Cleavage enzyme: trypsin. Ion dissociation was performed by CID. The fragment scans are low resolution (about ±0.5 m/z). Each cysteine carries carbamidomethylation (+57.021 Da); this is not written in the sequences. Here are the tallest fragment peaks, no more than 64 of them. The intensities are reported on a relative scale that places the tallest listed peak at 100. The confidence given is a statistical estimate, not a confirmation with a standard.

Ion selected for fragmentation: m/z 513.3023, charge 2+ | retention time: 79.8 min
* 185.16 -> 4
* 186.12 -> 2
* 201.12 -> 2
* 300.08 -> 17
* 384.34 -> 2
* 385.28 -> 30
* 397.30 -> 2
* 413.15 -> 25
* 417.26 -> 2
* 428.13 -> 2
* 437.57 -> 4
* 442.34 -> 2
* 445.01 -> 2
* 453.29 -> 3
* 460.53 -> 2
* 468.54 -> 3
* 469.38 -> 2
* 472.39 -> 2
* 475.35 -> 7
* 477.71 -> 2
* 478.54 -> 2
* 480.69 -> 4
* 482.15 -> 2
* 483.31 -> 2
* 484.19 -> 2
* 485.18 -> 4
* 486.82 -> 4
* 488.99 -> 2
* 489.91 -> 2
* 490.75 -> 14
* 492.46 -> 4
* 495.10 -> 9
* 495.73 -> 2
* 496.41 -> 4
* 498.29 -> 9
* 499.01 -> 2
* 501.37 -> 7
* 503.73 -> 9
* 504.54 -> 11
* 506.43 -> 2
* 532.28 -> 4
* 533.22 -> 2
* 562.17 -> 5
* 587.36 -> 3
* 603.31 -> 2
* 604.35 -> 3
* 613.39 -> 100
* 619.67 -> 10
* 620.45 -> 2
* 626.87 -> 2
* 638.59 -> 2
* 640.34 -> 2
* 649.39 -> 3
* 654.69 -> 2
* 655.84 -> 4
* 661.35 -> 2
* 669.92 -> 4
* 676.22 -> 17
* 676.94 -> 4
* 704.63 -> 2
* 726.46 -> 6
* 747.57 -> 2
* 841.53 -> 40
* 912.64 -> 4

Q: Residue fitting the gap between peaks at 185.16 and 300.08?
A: The residue matching the gap of 114.92 is aspartate (D), residue mass 115.03.

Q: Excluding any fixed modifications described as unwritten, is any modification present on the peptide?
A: No modification to report.

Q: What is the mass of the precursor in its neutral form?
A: The expression (m/z − 1.00728) × 2 evaluates to 1024.590 Da.

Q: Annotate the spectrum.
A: y5 613.39, y6 +I 726.46, y7 +D 841.53, y8 +A 912.64, b2 +IA 185.16, b3 +D 300.08, b4 +I 413.15, y4-H2O 498.29, a4 385.28, p-H2O²⁺ 504.54

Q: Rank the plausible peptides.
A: IADIPELVR, 0.95

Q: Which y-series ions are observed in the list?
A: y5, y6, y7 and y8.